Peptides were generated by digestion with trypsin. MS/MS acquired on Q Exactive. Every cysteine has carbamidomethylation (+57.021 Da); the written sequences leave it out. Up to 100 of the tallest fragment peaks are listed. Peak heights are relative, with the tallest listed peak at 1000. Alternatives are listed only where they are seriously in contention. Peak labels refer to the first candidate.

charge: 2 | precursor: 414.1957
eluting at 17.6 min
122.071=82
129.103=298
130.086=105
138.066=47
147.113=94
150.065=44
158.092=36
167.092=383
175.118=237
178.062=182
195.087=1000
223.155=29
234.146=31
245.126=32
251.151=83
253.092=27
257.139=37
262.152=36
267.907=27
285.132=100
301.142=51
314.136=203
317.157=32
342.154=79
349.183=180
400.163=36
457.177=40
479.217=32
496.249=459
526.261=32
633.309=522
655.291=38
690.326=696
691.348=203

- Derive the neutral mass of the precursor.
  826.377 Da, from (m/z − 1.00728) × 2.

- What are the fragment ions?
  - b2, 195.087
- y6, 690.326
- y5, 633.309
- y4, 496.249
- a2, 167.092
- y1, 175.118
- b3-H2O, 314.136
- y3, 349.183
- internal HF, 285.132
- internal GHF, 342.154
- internal HF-CO, 257.139
- y1-NH3, 158.092
- y2, 262.152
- b4, 479.217
- y5^2, 317.157
- y2-NH3, 245.126

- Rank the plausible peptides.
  {"HGHFSSR": 0.90}

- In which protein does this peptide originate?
  Unconventional myosin-Id (Myo1d, Q63357), residues 482 to 488.

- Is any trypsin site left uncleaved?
  Zero.

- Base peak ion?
  The m/z 195.087 peak is b2, meaning the first 2 residues (HG), charge 1+.

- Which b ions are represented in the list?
  b2 and b4.